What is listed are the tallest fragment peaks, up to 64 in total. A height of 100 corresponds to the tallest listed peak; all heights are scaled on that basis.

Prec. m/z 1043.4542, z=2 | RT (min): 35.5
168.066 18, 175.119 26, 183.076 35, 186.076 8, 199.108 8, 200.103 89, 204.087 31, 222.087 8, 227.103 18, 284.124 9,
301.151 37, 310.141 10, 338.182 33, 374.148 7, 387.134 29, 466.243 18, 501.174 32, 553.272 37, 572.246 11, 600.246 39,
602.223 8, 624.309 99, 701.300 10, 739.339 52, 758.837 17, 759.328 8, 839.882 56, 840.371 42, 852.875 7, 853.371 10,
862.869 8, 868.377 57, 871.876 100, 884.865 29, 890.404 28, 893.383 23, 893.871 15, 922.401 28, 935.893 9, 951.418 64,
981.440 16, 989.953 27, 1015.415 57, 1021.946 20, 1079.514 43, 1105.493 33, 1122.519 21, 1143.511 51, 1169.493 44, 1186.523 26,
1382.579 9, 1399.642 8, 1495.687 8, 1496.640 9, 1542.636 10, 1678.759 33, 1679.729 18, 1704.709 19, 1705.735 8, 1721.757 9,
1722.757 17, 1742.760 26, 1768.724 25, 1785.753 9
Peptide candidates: {"AQTPEC(+57.02)NVK(+43.01)M(+15.99)EDASQYR": 0.90}
Mods: carbamidomethylation on C6, carbamylation on K9 and oxidation on M10
Formula: C83H132N26O33S2
Precursor error: +2.2 ppm
Explained intensity: 56%
Bond coverage: 12 of 16
Species: Dreissena polymorpha
Annotated peaks:
168.066 18 "none", 175.119 26 "y1", 183.076 35 "b2-NH3", 186.076 8 "none", 199.108 8 "int TP", 200.103 89 "b2", 204.087 31 "none", 222.087 8 "none", 227.103 18 "int PE", 284.124 9 "b3-NH3",
301.151 37 "b3", 310.141 10 "none", 338.182 33 "y2", 374.148 7 "int C(+57.02)NV", 387.134 29 "int PEC(+57.02)", 466.243 18 "y3", 501.174 32 "int PEC(+57.02)N", 553.272 37 "y4", 572.246 11 "none", 600.246 39 "int PEC(+57.02)NV",
602.223 8 "none", 624.309 99 "y5", 701.300 10 "none", 739.339 52 "y6", 758.837 17 "none", 759.328 8 "none", 839.882 56 "none", 840.371 42 "none", 852.875 7 "none", 853.371 10 "none",
862.869 8 "none", 868.377 57 "y7", 871.876 100 "none", 884.865 29 "y14-NH3++", 890.404 28 "none", 893.383 23 "y14++", 893.871 15 "none", 922.401 28 "none", 935.893 9 "none", 951.418 64 "y8-CH4SO",
981.440 16 "none", 989.953 27 "none", 1015.415 57 "y8", 1021.946 20 "none", 1079.514 43 "none", 1105.493 33 "none", 1122.519 21 "y9-CH4SO", 1143.511 51 "none", 1169.493 44 "y9-NH3", 1186.523 26 "y9",
1382.579 9 "none", 1399.642 8 "y11", 1495.687 8 "none", 1496.640 9 "none", 1542.636 10 "y12-NH3", 1678.759 33 "none", 1679.729 18 "none", 1704.709 19 "none", 1705.735 8 "none", 1721.757 9 "y14-CH4SO",
1722.757 17 "y14-CH4SO isotope", 1742.760 26 "none", 1768.724 25 "y14-NH3", 1785.753 9 "y14"

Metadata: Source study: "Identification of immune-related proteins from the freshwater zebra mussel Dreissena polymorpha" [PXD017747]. The sample under study is from Dreissena polymorpha. Digestion was done with trypsin. Run on Q Exactive HF.